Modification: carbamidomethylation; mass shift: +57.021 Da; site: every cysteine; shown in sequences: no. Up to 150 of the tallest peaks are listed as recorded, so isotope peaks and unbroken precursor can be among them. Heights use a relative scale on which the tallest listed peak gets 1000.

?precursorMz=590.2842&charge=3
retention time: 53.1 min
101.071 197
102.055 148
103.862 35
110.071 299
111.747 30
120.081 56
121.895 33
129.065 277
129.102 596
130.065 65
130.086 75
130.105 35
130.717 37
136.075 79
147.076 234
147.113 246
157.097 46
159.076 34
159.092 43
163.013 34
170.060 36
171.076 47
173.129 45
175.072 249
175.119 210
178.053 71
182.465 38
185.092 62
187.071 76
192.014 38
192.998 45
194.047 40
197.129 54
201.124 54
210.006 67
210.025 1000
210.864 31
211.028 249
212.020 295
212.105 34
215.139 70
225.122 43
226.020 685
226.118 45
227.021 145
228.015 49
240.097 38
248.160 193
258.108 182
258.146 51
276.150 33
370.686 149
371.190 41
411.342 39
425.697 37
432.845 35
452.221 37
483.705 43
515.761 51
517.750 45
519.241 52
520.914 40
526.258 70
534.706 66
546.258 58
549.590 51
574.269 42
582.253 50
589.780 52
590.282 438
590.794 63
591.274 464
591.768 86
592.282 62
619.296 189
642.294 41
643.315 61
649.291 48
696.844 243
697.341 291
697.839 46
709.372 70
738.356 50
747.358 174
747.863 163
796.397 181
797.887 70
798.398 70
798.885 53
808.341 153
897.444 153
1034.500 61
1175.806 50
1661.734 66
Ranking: {"SSTTGVAMHTSTSSSVTK": "99%"}
Modified residues: none
Molecular formula: C70H121N21O30S
Calculated monoisotopic mass: 1767.8309 Da
Error: -0.1 ppm
Explained intensity: 37%
Protein: Glycophorin-E (GYPE, P15421)
Protein's organism: Homo sapiens
Peak identities: 110.071 -> imm H; 129.102 -> y1-H2O; 130.086 -> y1-NH3; 130.105 -> y1-H2O isotope; 147.076 -> a2; 147.113 -> y1; 175.072 -> b2; 248.160 -> y2; 258.108 -> b3-H2O; 258.146 -> internal TGV; 517.750 -> y10 2+; 574.269 -> y11-H2O 2+; 590.282 -> precursor 3+; 696.844 -> y14 2+; 697.341 -> y14 2+ isotope; 697.839 -> y14 2+ 2nd isotope; 709.372 -> y7; 738.356 -> y15-H2O 2+; 747.358 -> y15 2+; 747.863 -> y15 2+ isotope; 796.397 -> y8; 797.887 -> y16 2+; 897.444 -> y9; 1034.500 -> y10

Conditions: Biological source: Homo sapiens. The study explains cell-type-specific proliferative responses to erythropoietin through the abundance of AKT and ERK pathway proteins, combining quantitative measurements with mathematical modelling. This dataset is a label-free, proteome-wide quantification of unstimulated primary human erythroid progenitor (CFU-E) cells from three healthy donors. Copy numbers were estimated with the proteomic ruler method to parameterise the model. Sample conditions: strain: primary erythroid progenitor (CFU-E) cells; material: whole cell lysate; clinical group: healthy donor; treatment: unstimulated, growth factor deprived; method: label-free LC-MS/MS, Q Exactive. Acquired with HCD fragmentation.